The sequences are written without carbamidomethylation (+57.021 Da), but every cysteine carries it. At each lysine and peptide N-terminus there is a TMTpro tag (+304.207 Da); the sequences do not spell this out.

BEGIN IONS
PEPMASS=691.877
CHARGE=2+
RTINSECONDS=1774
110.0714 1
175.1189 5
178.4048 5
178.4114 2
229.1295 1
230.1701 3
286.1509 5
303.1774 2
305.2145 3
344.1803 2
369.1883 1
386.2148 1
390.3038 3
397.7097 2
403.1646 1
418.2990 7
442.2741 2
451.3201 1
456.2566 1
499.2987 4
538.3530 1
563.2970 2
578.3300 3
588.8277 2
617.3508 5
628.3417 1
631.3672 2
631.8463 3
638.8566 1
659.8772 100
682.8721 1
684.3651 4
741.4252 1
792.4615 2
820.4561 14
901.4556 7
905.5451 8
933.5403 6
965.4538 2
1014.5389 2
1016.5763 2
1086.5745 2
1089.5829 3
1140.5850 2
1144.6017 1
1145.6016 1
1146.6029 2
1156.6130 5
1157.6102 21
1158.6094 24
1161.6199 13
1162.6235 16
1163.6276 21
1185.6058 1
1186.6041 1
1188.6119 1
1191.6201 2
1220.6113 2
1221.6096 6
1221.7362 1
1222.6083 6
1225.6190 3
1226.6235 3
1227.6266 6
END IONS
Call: ICLEIM[Oxidation]QR
Probability correct: 0.90
Also possible: nothing close
Modified residues: oxidation on M6
Matched intensity: 49%
Bond coverage: 6 of 7
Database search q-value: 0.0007
Source protein: Vigilin (HDLBP, Q00341)
Location: 103-110
Species: Homo sapiens
Order not fixed by the main ion series: L3-E4
Assigned peaks:
| m/z | ion |
|---|---|
| 175.12 | y1 |
| 303.18 | y2 |
| 563.30 | y4 |
| 965.45 | y7 |
| 418.30 | b1 |
| 578.33 | b2 |
| 820.46 | b4 |
| 933.54 | b5 |
| 286.15 | y2-NH3 |
| 386.21 | y3-CH4SO |
| 499.30 | y4-CH4SO |
| 628.34 | y5-CH4SO |
| 741.43 | y6-CH4SO |
| 901.46 | y7-CH4SO |
| 1016.58 | b6-CH4SO |
| 390.30 | a1 |
| 792.46 | a4 |
| 905.55 | a5 |
| 659.88 | p-CH4SO 2+ |
| 682.87 | p-H2O 2+ |
| 305.21 | tag ion |

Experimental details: The origin of the sample is Homo sapiens. Cells lysed in 8 M urea/EPPS, reduced (TCEP), alkylated (iodoacetamide), methanol-chloroform precipitated, trypsin digested, TMT labelled and fractionated; analysed on Orbitrap Fusion Lumos. Protease for the digest: trypsin. The fragmentation method was HCD, and the measurements were made on Orbitrap Fusion Lumos.